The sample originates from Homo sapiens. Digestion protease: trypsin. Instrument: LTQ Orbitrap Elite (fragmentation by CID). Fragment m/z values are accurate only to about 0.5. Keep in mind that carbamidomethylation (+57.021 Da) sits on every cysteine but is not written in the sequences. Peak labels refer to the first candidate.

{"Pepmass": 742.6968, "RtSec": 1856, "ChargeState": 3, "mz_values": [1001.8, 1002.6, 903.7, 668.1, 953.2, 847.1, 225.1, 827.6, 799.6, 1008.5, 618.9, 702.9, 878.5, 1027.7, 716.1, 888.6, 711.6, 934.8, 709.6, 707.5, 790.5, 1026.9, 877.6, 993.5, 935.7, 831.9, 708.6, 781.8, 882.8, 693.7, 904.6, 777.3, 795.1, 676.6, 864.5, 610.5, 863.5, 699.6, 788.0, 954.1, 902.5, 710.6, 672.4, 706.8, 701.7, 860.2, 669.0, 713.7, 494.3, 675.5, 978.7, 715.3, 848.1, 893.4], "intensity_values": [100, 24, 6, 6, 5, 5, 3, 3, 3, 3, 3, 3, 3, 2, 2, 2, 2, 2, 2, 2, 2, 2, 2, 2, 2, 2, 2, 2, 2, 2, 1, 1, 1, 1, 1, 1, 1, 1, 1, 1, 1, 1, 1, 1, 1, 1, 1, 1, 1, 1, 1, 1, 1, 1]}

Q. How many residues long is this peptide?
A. The peptide has 18 residues.

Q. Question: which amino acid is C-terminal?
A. R, arginine.

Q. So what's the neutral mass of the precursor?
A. Take the m/z, subtract 1.00728, multiply what remains by 3, and you get 2225.069 Da.

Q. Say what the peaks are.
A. {"b2": 225.1, "y9++": 618.9, "y13++": 847.1, "b15++": 888.6, "y14++": 903.7, "y16++": 1001.8}

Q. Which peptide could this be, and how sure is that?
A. {"SHPVIIDLDEEDRQQEFR": 0.99}

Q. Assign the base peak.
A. Ion: y16++. m/z: 1001.8. Corresponds to the last 16 residues (PVIIDLDEEDRQQEFR), charge 2+.

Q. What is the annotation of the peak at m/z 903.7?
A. For m/z 903.7, the assignment is y14++: the last 14 residues (IIDLDEEDRQQEFR), charge 2+.

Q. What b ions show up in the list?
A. b2 and b15.